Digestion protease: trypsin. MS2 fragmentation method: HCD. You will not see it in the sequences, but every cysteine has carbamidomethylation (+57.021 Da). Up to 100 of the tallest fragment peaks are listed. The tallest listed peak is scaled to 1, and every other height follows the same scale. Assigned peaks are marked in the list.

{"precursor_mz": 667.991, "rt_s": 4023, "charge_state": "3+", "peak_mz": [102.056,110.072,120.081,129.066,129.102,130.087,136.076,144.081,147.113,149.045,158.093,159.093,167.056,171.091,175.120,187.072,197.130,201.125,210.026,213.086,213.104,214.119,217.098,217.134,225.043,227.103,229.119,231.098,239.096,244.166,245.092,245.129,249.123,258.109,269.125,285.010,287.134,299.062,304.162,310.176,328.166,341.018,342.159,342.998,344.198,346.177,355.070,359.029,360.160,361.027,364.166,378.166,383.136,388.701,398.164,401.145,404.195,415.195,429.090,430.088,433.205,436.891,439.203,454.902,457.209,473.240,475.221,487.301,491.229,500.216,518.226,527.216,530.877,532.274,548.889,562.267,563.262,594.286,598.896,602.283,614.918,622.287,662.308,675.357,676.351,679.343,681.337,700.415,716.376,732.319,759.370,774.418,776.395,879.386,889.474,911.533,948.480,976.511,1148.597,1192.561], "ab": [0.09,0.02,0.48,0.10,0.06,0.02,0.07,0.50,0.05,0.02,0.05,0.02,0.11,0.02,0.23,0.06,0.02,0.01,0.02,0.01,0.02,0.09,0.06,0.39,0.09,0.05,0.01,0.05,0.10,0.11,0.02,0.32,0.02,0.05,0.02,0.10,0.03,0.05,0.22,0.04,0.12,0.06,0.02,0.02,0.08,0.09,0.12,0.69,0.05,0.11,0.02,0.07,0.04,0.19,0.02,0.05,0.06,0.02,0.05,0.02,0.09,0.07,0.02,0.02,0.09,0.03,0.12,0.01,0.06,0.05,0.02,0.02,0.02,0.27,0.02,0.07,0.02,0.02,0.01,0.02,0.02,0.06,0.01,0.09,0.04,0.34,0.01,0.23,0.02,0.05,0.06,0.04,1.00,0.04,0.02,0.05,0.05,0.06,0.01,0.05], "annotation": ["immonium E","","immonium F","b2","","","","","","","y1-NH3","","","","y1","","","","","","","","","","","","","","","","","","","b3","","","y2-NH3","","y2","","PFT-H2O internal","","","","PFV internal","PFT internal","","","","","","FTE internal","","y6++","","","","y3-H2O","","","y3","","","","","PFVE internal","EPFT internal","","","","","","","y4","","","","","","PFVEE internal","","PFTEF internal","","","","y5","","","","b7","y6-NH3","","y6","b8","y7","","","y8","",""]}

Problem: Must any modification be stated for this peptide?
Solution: No.

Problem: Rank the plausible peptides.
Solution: AGEPFTEFFSIPFVEER [very high]

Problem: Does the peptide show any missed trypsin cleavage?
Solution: No.

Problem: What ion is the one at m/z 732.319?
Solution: Ion: b7. m/z: 732.319. Corresponds to the first 7 residues (AGEPFTE), charge 1+.